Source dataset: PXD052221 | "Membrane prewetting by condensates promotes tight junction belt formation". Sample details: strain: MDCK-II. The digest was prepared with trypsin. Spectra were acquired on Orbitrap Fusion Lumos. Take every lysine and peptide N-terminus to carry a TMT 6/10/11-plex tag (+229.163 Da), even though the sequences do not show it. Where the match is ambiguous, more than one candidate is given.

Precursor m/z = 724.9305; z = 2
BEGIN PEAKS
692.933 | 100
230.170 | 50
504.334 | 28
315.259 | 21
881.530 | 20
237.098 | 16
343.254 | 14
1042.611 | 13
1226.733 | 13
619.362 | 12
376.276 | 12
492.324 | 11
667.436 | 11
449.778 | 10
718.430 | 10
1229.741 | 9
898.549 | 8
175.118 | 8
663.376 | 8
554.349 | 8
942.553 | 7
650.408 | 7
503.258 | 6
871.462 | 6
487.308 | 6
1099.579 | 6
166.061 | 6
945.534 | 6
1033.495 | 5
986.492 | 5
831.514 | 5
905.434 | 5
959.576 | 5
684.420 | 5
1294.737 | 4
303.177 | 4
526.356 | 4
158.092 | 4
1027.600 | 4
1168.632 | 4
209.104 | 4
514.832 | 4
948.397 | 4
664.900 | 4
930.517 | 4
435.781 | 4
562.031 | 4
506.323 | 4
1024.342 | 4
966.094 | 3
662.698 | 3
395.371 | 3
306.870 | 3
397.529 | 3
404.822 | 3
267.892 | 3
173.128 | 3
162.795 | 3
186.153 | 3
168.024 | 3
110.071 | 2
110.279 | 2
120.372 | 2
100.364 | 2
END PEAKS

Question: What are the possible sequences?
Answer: IM[+15.9949]QIVDQK (near certain, 99%)

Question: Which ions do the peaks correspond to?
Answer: 230.17 intact tag, 315.26 a1, 343.25 b1, 376.28 y1, 487.31 y2-NH3, 504.33 y2, 554.35 b3-CH4SO, 619.36 y3, 667.44 b4-CH4SO, 692.93 precursor-CH4SO^2, 718.43 y4, 831.51 y5, 881.53 b6-CH4SO, 942.55 y6-NH3, 945.53 b6, 959.58 y6, 1042.61 y7-CH4SO

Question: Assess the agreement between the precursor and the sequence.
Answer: Computed m/z 724.9310, giving -0.7 ppm error.

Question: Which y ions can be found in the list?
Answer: y1, y2, y3, y4, y5 and y6.